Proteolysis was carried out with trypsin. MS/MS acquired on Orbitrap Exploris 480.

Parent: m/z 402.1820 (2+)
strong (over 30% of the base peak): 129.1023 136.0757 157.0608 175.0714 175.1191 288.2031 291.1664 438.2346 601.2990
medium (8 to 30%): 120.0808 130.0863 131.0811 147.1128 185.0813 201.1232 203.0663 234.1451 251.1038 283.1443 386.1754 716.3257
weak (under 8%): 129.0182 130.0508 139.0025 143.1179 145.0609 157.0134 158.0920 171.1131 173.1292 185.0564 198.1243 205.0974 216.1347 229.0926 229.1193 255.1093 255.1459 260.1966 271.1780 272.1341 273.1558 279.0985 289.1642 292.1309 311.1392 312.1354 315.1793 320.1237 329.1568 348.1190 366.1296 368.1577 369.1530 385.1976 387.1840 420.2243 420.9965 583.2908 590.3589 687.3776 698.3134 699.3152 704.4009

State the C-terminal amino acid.
Residue: lysine (K).

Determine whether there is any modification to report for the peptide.
No, none to report.

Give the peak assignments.
147.1128: y1 | 234.1451: y2 | 291.1664: y3 | 438.2346: y4 | 601.2990: y5 | 716.3257: y6 | 203.0663: b2 | 366.1296: b3 | 129.1023: y1-H2O | 130.0863: y1-NH3 | 216.1347: y2-H2O | 273.1558: y3-H2O | 420.2243: y4-H2O | 583.2908: y5-H2O | 698.3134: y6-H2O | 185.0564: b2-H2O | 348.1190: b3-H2O | 175.0714: a2 | 145.0609: internal GS | 205.0974: internal FG | 251.1038: internal DY-CO | 279.0985: internal DY | 283.1443: internal YF-CO | 292.1309: internal FGS | 311.1392: internal YF | 368.1577: internal YFG | 120.0808: immonium F | 136.0757: immonium Y

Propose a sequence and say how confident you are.
1) SDYFGSK | 99%

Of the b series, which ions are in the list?
b2 and b3.

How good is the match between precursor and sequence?
Compared with the calculated m/z (402.1821), the error amounts to -0.4 ppm.

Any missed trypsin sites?
No missed sites.